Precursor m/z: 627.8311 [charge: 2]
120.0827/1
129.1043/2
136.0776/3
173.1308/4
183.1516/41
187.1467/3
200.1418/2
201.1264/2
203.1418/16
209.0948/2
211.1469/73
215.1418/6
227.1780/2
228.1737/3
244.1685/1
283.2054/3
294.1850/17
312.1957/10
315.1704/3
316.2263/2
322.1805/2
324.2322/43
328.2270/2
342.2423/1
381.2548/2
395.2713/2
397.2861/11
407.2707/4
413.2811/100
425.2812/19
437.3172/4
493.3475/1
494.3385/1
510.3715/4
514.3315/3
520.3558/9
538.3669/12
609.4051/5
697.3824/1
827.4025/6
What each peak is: {"827.4025": "y7+", "201.1264": "b2+", "315.1704": "b3+", "173.1308": "a2+", "120.0827": "imm(F)", "136.0776": "imm(Y)"}
Leading candidate: SLNIPFYGTDK
Certainty: 90%
Modified residues: none
Precursor error: +14.7 ppm
Matched intensity: 5%
Source protein: ComEC/Rec2 family competence protein (RAK27_07530, A0AAW9JTB1)
Residues: 303-313
Neutral mass: 1253.648 Da
Order not fixed by the main ion series: S1-L2, P5-K11

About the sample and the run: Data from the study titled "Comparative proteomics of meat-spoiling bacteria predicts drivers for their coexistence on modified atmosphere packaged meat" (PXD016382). Proteolytic enzyme: trypsin. MS/MS on Q Exactive HF-X, fragmentation by HCD.